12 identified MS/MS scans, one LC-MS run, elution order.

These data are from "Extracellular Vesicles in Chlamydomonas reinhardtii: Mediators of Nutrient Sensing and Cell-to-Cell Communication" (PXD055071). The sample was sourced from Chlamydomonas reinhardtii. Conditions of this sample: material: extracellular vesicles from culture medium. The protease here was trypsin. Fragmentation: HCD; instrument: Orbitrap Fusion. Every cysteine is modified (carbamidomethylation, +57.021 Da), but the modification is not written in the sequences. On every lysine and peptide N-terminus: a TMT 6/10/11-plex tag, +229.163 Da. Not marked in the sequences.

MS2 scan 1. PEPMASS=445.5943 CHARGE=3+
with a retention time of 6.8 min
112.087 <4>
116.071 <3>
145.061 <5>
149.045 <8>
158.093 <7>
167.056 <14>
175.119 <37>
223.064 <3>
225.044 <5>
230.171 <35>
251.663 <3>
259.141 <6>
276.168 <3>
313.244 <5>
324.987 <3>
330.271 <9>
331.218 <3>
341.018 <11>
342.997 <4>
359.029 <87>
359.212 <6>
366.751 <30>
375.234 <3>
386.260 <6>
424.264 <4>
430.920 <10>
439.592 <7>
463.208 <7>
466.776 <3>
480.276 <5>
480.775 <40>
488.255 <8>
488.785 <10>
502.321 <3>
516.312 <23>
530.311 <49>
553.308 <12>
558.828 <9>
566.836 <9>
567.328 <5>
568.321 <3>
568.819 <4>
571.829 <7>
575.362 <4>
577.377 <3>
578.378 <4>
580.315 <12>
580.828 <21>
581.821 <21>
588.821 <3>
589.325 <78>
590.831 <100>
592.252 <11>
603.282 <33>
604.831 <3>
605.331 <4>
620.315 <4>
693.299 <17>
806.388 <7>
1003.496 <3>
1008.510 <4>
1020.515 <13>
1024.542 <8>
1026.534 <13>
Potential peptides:
1. EEDKVTR, probability 0.99
Formula: C51[13C]8H101N13[15N]2O19 | Theoretical neutral mass: 1333.7607 Da
What each peak is: 112.087: immonium R-NH3, 158.093: y1-NH3, 175.119: y1, 230.171: cleaved tag, 259.141: y2-NH3, 276.168: y2, 331.218: a1, 359.212: b1, 366.751: y4++, 375.234: y3, 424.264: y5++, 439.592: precursor-H2O+++, 480.276: y6-NH3++, 480.775: b4++, 488.255: b2, 488.785: y6++, 530.311: b5++, 571.829: b6-H2O++, 580.828: b6++, 603.282: b3

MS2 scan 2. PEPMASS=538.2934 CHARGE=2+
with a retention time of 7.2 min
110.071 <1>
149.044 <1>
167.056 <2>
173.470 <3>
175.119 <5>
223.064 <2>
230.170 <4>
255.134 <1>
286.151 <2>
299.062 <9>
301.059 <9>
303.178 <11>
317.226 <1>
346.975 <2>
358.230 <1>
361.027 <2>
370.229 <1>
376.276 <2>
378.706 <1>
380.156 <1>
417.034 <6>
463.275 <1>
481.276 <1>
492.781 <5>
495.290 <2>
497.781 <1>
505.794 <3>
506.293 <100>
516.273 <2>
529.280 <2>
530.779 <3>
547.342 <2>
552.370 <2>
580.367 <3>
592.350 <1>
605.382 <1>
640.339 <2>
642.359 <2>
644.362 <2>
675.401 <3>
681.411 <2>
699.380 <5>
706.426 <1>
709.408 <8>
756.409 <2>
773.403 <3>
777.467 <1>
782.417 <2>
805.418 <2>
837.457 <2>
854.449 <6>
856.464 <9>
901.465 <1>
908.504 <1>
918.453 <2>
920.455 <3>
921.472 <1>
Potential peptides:
1. M[Oxidation]GPIEQR, probability 0.90
Formula: C42[13C]4H79N12[15N]O14S | Theoretical neutral mass: 1074.5695 Da
What each peak is: 175.119: y1, 230.170: cleaved tag, 286.151: y2-NH3, 303.178: y2, 370.229: b2-CH4SO, 506.293: precursor-CH4SO++, 580.367: b4-CH4SO, 642.359: y5, 644.362: b4, 699.380: y6, 709.408: b5-CH4SO, 773.403: b5, 901.465: b6

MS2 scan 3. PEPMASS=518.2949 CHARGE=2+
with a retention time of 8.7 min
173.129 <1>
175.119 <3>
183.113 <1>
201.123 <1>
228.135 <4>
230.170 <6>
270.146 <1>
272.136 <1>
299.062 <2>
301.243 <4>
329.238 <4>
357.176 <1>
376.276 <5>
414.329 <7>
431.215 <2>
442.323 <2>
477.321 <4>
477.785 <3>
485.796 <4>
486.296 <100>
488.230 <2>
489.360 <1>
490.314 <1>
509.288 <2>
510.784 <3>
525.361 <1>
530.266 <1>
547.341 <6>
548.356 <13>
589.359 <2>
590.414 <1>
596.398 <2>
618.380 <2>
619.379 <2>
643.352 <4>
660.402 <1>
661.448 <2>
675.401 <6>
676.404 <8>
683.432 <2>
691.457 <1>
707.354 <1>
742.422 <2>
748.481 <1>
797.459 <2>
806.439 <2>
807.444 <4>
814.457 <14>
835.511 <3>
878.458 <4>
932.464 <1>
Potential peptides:
1. VIM[Oxidation]ASNR, probability 0.90
Formula: C40[13C]4H79N12[15N]O13S | Theoretical neutral mass: 1034.5746 Da
What each peak is: 175.119: y1, 230.170: cleaved tag, 272.136: y2-NH3, 301.243: a1, 329.238: b1, 414.329: a2, 442.323: b2, 486.296: precursor-CH4SO++, 509.288: precursor-H2O++, 525.361: b3-CH4SO, 530.266: y5-CH4SO, 589.359: b3, 596.398: b4-CH4SO, 643.352: y6-CH4SO, 660.402: b4, 683.432: b5-CH4SO, 707.354: y6

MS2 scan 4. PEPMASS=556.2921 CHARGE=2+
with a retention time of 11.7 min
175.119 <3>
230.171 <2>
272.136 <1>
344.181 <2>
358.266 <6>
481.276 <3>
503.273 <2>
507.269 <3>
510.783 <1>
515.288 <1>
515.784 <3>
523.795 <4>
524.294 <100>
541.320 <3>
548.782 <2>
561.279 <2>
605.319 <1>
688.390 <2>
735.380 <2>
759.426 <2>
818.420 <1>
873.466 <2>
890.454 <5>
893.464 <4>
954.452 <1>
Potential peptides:
1. M[Oxidation]VEFANR, probability 0.90
Formula: C45[13C]4H79N12[15N]O14S | Theoretical neutral mass: 1110.5695 Da
What each peak is: 175.119: y1, 230.171: cleaved tag, 272.136: y2-NH3, 507.269: y4, 524.294: precursor-CH4SO++, 541.320: b3-CH4SO, 605.319: b3, 688.390: b4-CH4SO, 735.380: y6, 759.426: b5-CH4SO, 873.466: b6-CH4SO

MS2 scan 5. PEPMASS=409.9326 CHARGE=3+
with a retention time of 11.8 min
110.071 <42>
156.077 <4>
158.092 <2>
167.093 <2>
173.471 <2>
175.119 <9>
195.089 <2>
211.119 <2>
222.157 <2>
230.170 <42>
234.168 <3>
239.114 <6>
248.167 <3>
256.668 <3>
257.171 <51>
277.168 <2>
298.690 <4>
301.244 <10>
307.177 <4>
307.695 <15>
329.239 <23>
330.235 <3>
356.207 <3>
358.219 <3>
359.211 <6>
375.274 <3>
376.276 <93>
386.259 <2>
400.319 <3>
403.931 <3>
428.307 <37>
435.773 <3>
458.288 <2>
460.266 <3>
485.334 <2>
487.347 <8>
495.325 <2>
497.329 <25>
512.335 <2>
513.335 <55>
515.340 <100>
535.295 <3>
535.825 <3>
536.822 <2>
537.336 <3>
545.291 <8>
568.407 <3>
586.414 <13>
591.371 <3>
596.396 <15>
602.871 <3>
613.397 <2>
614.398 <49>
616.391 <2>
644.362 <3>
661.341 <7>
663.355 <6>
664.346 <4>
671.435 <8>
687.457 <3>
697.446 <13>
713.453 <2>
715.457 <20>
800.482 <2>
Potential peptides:
1. VVSVTHK, probability 0.99
Formula: C50[13C]8H100N12[15N]2O14 | Theoretical neutral mass: 1226.7753 Da
What each peak is: 110.071: immonium H, 211.119: TH-CO internal, 230.170: cleaved tag, 239.114: TH internal, 257.171: y2++, 298.690: y3-H2O++, 301.244: a1, 307.695: y3++, 329.239: b1, 376.276: y1, 403.931: precursor-H2O+++, 428.307: b2, 487.347: a3, 495.325: y2-H2O, 497.329: b3-H2O, 513.335: y2, 515.340: b3, 596.396: b4-H2O, 614.398: precursor++, 687.457: a5, 697.446: b5-H2O, 713.453: y4, 715.457: b5, 800.482: y5

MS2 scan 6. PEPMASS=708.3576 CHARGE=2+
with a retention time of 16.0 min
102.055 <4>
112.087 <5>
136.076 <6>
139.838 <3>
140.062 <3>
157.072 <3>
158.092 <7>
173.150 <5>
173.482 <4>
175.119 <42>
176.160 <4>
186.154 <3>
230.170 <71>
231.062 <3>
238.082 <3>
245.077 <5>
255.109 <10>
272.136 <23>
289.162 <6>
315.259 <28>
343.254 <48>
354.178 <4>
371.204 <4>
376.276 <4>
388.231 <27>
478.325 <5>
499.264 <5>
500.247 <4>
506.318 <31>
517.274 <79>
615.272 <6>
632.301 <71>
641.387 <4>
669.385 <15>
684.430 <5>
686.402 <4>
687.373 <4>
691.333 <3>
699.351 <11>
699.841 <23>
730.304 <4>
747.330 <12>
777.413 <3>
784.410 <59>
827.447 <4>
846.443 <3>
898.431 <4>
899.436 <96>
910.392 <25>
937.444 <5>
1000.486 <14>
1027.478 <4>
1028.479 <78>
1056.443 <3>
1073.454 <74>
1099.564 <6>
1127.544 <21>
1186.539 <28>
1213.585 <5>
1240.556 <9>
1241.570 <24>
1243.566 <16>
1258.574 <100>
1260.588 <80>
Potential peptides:
1. LYYDDEVNR, probability 0.99
Formula: C60[13C]4H95N14[15N]O21 | Theoretical neutral mass: 1414.6931 Da
What each peak is: 102.055: immonium E, 112.087: immonium R-NH3, 136.076: immonium Y, 158.092: y1-NH3, 175.119: y1, 230.170: cleaved tag, 231.062: DD internal, 245.077: DE internal, 272.136: y2-NH3, 289.162: y2, 315.259: a1, 343.254: b1, 371.204: y3-NH3, 388.231: y3, 478.325: a2, 499.264: y4-H2O, 500.247: y4-NH3, 506.318: b2, 517.274: y4, 615.272: y5-NH3, 632.301: y5, 641.387: a3, 669.385: b3, 699.351: precursor-H2O++, 699.841: precursor-NH3++, 730.304: y6-NH3, 747.330: y6, 784.410: b4, 899.436: b5, 910.392: y7, 1000.486: a6, 1028.479: b6, 1073.454: y8, 1127.544: b7

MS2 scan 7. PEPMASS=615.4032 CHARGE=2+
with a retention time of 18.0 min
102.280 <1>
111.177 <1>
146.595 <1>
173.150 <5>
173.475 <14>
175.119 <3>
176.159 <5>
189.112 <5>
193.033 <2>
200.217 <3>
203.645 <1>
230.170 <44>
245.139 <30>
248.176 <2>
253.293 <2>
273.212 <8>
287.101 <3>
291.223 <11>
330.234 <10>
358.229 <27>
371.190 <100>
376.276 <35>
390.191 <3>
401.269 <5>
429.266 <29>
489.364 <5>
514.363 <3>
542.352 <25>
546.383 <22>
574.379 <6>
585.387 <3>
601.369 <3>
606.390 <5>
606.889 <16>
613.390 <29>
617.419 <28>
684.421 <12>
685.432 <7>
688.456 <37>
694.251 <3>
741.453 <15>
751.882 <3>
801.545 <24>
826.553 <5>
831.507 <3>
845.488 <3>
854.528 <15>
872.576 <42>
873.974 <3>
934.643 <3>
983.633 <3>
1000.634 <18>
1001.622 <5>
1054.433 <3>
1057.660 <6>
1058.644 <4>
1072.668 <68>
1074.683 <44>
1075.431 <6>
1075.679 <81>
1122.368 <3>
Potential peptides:
1. QALAAGIK, probability 0.99
Formula: C50[13C]8H102N12[15N]2O14 | Theoretical neutral mass: 1228.7909 Da
What each peak is: 230.170: cleaved tag, 330.234: a1, 358.229: b1, 376.276: y1, 401.269: y6++, 429.266: b2, 489.364: y2, 514.363: a3, 542.352: b3, 546.383: y3, 606.390: precursor-H2O++, 606.889: precursor-NH3++, 613.390: b4, 617.419: y4, 684.421: b5, 688.456: y5, 741.453: b6, 801.545: y6, 854.528: b7, 872.576: y7

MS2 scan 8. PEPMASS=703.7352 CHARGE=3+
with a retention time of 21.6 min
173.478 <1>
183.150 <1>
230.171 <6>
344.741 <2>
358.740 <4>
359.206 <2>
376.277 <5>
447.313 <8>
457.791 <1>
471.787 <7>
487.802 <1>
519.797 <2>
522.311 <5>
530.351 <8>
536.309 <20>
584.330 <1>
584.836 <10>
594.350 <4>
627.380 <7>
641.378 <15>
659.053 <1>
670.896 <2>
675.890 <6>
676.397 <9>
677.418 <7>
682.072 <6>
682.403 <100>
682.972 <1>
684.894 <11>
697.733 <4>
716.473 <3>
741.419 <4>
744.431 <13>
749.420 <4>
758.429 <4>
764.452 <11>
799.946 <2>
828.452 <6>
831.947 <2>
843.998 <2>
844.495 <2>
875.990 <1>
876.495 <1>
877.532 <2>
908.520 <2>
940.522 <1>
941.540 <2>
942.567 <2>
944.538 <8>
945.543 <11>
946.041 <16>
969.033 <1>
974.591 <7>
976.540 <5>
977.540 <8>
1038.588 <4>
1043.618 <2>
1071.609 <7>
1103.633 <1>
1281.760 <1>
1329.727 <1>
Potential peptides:
1. EKPEEPLSFM[Oxidation]AK, probability 0.99
Formula: C87[13C]12H160N17[15N]3O27S | Theoretical neutral mass: 2108.1796 Da
What each peak is: 230.171: cleaved tag, 358.740: b2++, 376.277: y1, 447.313: y2, 471.787: b4++, 487.802: y7-CH4SO++, 519.797: y7++, 530.351: y3-CH4SO, 536.309: b5++, 584.330: y11+++, 584.836: b6++, 594.350: y3, 641.378: b7++, 675.890: b8-H2O++, 676.397: b8-H2O++ iso1, 677.418: y4-CH4SO, 682.403: precursor-CH4SO+++, 684.894: b8++, 697.733: precursor-H2O+++, 716.473: b2, 741.419: y4, 749.420: b9-H2O++, 758.429: b9++, 764.452: y5-CH4SO, 828.452: y5, 831.947: b10++, 843.998: y11-CH4SO++, 844.495: y11-CH4SO++ iso1, 875.990: y11++, 876.495: y11++ iso1, 877.532: y6-CH4SO, 941.540: y6, 942.567: b4, 974.591: y7-CH4SO, 1038.588: y7, 1043.618: a5, 1071.609: b5, 1103.633: y8-CH4SO, 1281.760: b7, 1329.727: y10-CH4SO

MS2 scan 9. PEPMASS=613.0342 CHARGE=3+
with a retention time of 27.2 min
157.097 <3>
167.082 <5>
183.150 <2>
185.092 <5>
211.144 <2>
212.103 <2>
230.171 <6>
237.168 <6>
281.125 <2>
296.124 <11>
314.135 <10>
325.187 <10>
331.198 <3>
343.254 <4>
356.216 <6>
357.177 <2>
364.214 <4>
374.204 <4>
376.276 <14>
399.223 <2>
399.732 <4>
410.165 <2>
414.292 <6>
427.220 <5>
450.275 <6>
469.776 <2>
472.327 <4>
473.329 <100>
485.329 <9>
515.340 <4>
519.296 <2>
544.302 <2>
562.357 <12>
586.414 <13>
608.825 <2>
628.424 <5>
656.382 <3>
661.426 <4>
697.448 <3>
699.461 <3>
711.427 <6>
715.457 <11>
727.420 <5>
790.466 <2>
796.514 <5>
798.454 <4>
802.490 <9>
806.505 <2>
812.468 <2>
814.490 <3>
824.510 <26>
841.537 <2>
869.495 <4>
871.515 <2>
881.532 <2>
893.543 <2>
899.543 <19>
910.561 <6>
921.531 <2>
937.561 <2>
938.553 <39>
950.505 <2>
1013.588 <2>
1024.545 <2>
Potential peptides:
1. IAAEPLNPSELPK, probability 0.99
Formula: C78[13C]8H143N17[15N]2O24 | Theoretical neutral mass: 1836.0762 Da
What each peak is: 157.097: PS-CO internal, 167.082: PS-H2O internal, 183.150: PL-CO internal, 185.092: PS internal, 211.144: PL internal, 212.103: NP internal, 230.171: cleaved tag, 237.168: y2++, 296.124: PSE-H2O internal, 314.135: PSE internal, 325.187: PLN internal, 343.254: b1, 376.276: y1, 414.292: b2, 427.220: PSEL internal, 450.275: y6++, 473.329: y2, 485.329: b3, 586.414: y3, 697.448: y4-H2O, 711.427: b5, 715.457: y4, 796.514: a6, 802.490: y5, 806.505: b6-H2O, 824.510: b6, 881.532: y6-H2O, 899.543: y6, 910.561: a7, 921.531: b7-NH3, 938.553: b7, 1013.588: y7

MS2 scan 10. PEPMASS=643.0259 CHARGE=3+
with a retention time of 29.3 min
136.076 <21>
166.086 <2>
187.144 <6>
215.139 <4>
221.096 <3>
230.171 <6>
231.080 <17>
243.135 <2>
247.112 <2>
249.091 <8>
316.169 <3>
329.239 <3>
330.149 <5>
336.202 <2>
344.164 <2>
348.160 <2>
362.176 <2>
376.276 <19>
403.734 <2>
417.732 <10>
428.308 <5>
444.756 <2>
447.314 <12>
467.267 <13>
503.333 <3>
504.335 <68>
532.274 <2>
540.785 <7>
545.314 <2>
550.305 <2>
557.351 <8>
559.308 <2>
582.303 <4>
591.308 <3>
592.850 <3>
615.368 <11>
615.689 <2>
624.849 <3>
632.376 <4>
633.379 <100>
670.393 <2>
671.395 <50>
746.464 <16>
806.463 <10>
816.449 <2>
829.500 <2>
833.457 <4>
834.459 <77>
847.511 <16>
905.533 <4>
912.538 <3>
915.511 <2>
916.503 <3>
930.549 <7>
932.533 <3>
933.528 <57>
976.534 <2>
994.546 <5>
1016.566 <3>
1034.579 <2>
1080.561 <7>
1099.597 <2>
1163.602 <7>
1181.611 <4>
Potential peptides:
1. VVENYVM[Oxidation]TIEGAK, probability 0.99
Formula: C80[13C]8H145N17[15N]2O26S | Theoretical neutral mass: 1926.0538 Da
What each peak is: 136.076: immonium Y, 187.144: TI-CO internal, 215.139: TI internal, 221.096: M[Oxidation]T-CO internal, 230.171: cleaved tag, 231.080: M[Oxidation]T-H2O internal, 243.135: IE internal, 247.112: VM[Oxidation] internal, 249.091: M[Oxidation]T internal, 329.239: b1, 330.149: VM[Oxidation]T-H2O internal, 344.164: M[Oxidation]TI-H2O internal, 348.160: VM[Oxidation]T internal, 362.176: M[Oxidation]TI internal, 376.276: y1, 428.308: b2, 447.314: y2, 504.335: y3, 557.351: b3, 615.368: y4-H2O, 633.379: y4, 671.395: b4, 746.464: y5, 806.463: a5, 816.449: b5-H2O, 829.500: y6-H2O, 834.459: b5, 847.511: y6, 905.533: a6, 915.511: b6-H2O, 916.503: b6-NH3, 930.549: y7-CH4SO, 933.528: b6, 976.534: y7-H2O, 994.546: y7, 1016.566: b7-CH4SO, 1080.561: b7, 1163.602: b8-H2O, 1181.611: b8

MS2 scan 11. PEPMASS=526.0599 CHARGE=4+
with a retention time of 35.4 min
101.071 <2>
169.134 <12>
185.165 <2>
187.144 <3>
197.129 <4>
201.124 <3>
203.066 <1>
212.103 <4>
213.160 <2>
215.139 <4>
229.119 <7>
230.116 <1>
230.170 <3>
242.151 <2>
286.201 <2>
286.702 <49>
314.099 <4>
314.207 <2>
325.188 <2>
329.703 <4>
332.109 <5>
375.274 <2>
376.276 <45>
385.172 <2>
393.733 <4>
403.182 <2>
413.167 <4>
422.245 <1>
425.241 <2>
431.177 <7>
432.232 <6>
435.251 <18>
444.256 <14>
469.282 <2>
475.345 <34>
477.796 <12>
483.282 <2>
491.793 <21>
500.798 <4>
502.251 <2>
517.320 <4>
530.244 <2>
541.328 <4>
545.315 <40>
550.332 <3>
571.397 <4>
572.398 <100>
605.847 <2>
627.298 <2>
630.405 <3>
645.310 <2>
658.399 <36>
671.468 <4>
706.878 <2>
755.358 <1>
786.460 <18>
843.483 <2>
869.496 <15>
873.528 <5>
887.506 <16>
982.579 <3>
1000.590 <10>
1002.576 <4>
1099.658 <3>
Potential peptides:
1. DSLLQTLVESDVPVK, probability 0.99
Formula: C88[13C]8H163N19[15N]2O30 | Theoretical neutral mass: 2100.2084 Da
What each peak is: 101.071: immonium Q, 169.134: VP-CO internal, 185.165: LV-CO internal, 187.144: TL-CO internal, 197.129: VP internal, 201.124: SL internal, 203.066: SD internal, 212.103: QT-H2O internal, 213.160: LV internal, 215.139: TL internal, 229.119: VE internal, 230.116: QT internal, 230.170: cleaved tag, 242.151: LQ internal, 286.702: y3++, 314.099: ESD-H2O internal, 314.207: SLL internal, 332.109: ESD internal, 376.276: y1, 431.177: VESD internal, 432.232: b2, 475.345: y2, 517.320: a3, 545.315: b3, 572.398: y3, 630.405: a4, 658.399: b4, 671.468: y4, 786.460: b5, 869.496: b6-H2O, 873.528: y6, 887.506: b6, 982.579: b7-H2O, 1000.590: b7, 1002.576: y7, 1099.658: b8

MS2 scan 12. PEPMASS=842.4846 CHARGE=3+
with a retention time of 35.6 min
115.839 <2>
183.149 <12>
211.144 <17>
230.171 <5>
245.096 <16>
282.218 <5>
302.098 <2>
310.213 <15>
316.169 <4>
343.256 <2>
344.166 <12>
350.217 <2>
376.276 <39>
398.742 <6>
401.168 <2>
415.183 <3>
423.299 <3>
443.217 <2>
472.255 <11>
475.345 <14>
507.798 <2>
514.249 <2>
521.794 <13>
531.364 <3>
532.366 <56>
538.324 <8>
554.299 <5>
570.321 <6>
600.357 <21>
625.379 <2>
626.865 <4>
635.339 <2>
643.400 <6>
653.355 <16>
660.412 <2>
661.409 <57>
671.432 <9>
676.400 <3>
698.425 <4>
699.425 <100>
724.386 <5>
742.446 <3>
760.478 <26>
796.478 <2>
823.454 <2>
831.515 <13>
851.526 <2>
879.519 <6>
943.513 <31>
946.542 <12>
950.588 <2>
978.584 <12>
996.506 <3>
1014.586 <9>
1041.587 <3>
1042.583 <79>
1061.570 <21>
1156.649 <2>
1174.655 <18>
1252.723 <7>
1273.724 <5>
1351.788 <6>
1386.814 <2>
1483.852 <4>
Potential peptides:
1. IEQVPM[Oxidation]VPLVLDDAVEGVK, probability 0.99
Formula: C108[13C]8H195N23[15N]2O34S | Theoretical neutral mass: 2524.4228 Da
What each peak is: 183.149: PL-CO internal, 211.144: PL internal, 230.171: cleaved tag, 245.096: PM[Oxidation] internal, 302.098: DDA internal, 310.213: VPL internal, 343.256: b1, 344.166: VPM[Oxidation] internal, 376.276: y1, 401.168: DDAV internal, 415.183: LDDA internal, 423.299: PLVL internal, 443.217: VLDD internal, 475.345: y2, 532.366: y3, 538.324: PLVLD internal, 554.299: PM[Oxidation]VPL internal, 600.357: b3, 643.400: y4-H2O, 653.355: PLVLDD internal, 661.409: y4, 671.432: a4, 699.425: b4, 760.478: y5, 796.478: b5, 831.515: y6, 879.519: b6-CH4SO, 943.513: b6, 946.542: y7, 978.584: b7-CH4SO, 1014.586: a7, 1042.583: b7, 1061.570: y8, 1156.649: y9-H2O, 1174.655: y9, 1252.723: b9, 1273.724: y10, 1351.788: b10, 1386.814: y11, 1483.852: y12